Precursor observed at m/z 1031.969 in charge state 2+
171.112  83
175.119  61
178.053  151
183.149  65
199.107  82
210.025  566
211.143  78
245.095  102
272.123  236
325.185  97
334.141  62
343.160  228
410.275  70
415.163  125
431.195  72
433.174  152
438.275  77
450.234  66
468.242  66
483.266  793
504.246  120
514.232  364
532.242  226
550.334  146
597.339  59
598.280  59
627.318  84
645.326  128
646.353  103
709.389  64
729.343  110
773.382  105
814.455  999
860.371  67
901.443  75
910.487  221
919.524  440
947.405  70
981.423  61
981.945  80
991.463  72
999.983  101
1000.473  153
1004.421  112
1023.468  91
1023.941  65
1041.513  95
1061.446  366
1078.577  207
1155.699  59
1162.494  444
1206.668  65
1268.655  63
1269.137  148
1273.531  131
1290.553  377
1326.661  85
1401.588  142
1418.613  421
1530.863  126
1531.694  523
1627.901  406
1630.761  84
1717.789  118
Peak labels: y1 175.119 | y5 483.266 | y8 860.371 | y9 947.405 | y10 1004.421 | y11 1061.446 | y12 1162.494 | y13 1290.553 | y14 1418.613 | y15 1531.694 | y16 1630.761 | y17 1717.789 | b2 199.107 | b4 433.174 | b5 532.242 | b6 645.326 | b7 773.382 | b8 901.443 | y13-NH3 1273.531 | y14-NH3 1401.588 | b4-H2O 415.163 | b5-CH4SO 468.242 | b5-H2O 514.232 | b6-H2O 627.318 | b7-CH4SO 709.389 | a2 171.112 | a5 504.246 | int(PM[Oxidation]) 245.095 | int(M[Oxidation]SV) 334.141 | int(PM[Oxidation]SV) 431.195
Plausible peptides:
#1 TPM[Oxidation]SVLQQTGGSMMDGPGPR	0.99
Mods: oxidation on M3; Molecular formula: C83H139N25O30S3; Calculated mass: 2061.9282 Da; Matched intensity: 50%; Measured neutral mass: 2061.923 Da

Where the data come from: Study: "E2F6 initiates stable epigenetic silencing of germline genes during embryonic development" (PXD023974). Taxon: Mus musculus. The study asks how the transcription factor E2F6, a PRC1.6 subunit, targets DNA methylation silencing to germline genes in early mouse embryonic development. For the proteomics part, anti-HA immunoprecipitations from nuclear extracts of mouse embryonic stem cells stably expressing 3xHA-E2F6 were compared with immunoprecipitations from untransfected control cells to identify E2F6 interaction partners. Sample conditions: strain: E14TG2a embryonic stem cells; material: nuclear extract; genotype: 3xHA-E2F6 expressing; treatment: anti-HA immunoprecipitation. Spectrometer: Q Exactive Plus.